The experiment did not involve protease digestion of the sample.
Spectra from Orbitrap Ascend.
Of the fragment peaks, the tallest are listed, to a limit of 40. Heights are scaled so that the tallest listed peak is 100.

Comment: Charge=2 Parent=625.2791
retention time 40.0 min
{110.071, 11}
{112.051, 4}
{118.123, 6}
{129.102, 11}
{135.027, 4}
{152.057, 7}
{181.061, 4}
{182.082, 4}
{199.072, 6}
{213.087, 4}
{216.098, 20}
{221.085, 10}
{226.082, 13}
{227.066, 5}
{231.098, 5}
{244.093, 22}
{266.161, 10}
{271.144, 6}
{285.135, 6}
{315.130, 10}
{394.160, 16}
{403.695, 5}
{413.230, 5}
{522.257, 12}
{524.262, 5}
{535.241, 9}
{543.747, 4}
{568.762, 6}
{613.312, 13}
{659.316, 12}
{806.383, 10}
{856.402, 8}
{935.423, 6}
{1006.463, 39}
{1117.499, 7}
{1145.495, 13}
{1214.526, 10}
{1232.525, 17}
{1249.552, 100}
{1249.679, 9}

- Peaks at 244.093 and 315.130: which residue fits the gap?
  Taking the difference yields 71.037, in agreement with alanine (A), residue mass 71.037.

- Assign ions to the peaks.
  {"182.08": "y1 +Y", "394.16": "y3 +PD", "522.26": "y4 +K", "659.32": "y5 +H", "806.38": "y6 +F", "403.70": "y6²⁺", "935.42": "y7 +E", "1006.46": "y8 +A", "244.09": "b2 +NE", "315.13": "b3 +A", "856.40": "b7", "1117.50": "y9-H2O", "226.08": "b2-H2O", "227.07": "b2-NH3", "216.10": "a2", "1249.55": "precursor", "213.09": "int. PD", "266.16": "int. HK", "285.14": "int. FH", "413.23": "int. FHK", "110.07": "immonium H"}

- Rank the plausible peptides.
  NEAEFHKPDY (prob. 0.99)

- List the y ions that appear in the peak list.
  y1, y3, y4, y5, y6, y7 and y8.